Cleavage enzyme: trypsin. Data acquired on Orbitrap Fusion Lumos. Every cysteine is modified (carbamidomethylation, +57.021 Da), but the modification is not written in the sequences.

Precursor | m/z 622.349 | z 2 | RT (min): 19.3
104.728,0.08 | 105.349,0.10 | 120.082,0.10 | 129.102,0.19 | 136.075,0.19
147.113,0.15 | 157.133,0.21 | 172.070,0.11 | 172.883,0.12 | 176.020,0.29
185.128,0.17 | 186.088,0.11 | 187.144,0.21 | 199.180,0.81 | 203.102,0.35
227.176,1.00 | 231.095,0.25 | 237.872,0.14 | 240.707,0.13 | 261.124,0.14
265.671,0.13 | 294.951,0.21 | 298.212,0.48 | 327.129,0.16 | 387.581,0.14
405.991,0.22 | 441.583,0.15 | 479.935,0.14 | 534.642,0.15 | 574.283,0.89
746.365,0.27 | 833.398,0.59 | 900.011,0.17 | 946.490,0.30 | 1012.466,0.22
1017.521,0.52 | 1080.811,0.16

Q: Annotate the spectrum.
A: 147.113: y(1)+ +K, 574.283: y(6)+, 746.365: y(8)+ +AT, 833.398: y(9)+ +S, 946.490: y(10)+ +L, 1017.521: y(11)+ +A, 227.176: b(2)+ +IL, 298.212: b(3)+ +A, 129.102: y(1)-H2O+, 199.180: a(2)+, 157.133: LA-CO internal, 185.128: LA internal, 327.129: PGGD internal

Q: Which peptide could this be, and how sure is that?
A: ILALSATPGGDTK
Est. probability: 99%